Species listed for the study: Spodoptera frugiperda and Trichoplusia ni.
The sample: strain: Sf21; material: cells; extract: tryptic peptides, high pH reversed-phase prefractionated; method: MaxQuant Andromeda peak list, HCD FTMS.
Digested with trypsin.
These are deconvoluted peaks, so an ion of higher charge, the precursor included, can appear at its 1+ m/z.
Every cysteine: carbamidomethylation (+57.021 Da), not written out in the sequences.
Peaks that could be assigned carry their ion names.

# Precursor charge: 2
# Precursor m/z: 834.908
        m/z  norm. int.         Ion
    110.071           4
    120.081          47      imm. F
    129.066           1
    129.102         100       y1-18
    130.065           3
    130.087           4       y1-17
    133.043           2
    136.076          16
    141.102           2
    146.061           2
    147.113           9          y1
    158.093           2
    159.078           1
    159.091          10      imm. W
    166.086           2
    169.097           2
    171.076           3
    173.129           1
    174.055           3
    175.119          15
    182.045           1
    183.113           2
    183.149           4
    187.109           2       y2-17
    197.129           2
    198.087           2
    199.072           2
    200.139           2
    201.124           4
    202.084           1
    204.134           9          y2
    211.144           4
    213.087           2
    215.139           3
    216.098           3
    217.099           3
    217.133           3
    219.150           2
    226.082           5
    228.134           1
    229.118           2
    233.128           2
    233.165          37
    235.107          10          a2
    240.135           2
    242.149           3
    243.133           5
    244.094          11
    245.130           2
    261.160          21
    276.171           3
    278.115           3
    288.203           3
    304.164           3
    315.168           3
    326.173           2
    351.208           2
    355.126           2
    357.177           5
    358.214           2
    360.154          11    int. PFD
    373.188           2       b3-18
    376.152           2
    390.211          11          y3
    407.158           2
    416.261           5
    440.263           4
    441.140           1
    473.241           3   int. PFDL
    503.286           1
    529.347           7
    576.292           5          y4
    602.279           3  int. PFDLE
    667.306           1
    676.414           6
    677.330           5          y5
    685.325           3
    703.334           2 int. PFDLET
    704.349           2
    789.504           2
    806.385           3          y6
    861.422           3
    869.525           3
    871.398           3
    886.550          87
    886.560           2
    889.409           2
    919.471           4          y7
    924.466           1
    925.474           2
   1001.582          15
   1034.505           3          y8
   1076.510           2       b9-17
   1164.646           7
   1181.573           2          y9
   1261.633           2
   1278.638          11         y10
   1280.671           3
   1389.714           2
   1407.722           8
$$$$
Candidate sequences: {"DFKPFDLETWWGK": 0.99}
Mods: none | Calculated monoisotopic mass: 1667.7984 Da | Matched intensity: 40% | Bond coverage: 10 of 12